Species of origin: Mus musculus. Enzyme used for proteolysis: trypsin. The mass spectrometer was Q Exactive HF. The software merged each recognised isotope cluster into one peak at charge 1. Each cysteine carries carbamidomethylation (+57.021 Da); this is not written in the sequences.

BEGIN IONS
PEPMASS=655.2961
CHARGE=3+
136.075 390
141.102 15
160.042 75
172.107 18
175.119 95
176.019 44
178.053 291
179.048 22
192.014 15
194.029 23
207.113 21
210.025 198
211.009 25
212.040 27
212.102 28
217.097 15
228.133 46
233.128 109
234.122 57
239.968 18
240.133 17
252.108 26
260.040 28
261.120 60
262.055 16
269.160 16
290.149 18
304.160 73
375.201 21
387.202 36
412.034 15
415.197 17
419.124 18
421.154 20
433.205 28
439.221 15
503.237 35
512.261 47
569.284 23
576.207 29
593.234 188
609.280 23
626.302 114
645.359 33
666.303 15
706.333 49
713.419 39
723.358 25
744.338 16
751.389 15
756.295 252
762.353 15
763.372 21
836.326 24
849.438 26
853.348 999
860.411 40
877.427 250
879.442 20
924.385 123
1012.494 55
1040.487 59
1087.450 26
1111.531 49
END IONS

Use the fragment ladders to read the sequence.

In neutral form, the 3+ precursor at m/z 655.2961 has a mass of 1962.866 Da.

y ions read from the C-terminal end; the starting point is water plus a proton (19.018):
y1 175.119: +156.101 = R
y2 304.160: +129.041 = E
y3 433.205: +129.045 = E
y4 593.234: +160.029 = C(+57.02)
y5 756.295: +163.061 = Y
y6 853.348: +97.053 = P
y7 924.385: +71.037 = A
y8 1087.450: +163.065 = Y
Last y ion to MH+: 876.42 = an unread stretch

From a start of one proton (1.007), the b ions read from the N-terminal end:
b? 375.201: +374.194 = an unread stretch
b? 512.261: +137.060 = H
b? 569.284: +57.023 = G
b? 626.302: +57.018 = G
b? 723.358: +97.056 = P
b? 877.427: +154.069 = a gap consistent with G + P
b? 1040.487: +163.060 = Y
b? 1111.531: +71.044 = A

Combined: <gap 374.194>HGGP<gap 154.069>YAPYCEER. These steps give only the mass of each gap.

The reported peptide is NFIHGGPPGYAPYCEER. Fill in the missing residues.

The gap of 374.194 is NFI, calculated 374.195.
The gap of 154.069 is PG, calculated 154.074.
Total: 1962.868 Da calculated, 1962.866 Da from the precursor.

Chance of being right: 99%
Peak assignments:
853.348 → y6
136.075 → immonium Y
756.295 → y5
877.427 → b9
593.234 → y4
924.385 → y7
626.302 → b6
175.119 → y1
304.160 → y2
1040.487 → b10
234.122 → a2
1012.494 → a10
706.333 → b7-NH3
1111.531 → b11
512.261 → b4
860.411 → b9-NH3
576.207 → y4-NH3
433.205 → y3
212.102 → int. GGP
1087.450 → y8
252.108 → int. HGG
849.438 → a9
723.358 → b7
836.326 → y6-NH3
609.280 → b6-NH3
569.284 → b5
375.201 → b3
421.154 → int. PYC
419.124 → int. CEE
415.197 → y3-H2O
439.221 → b9(2+)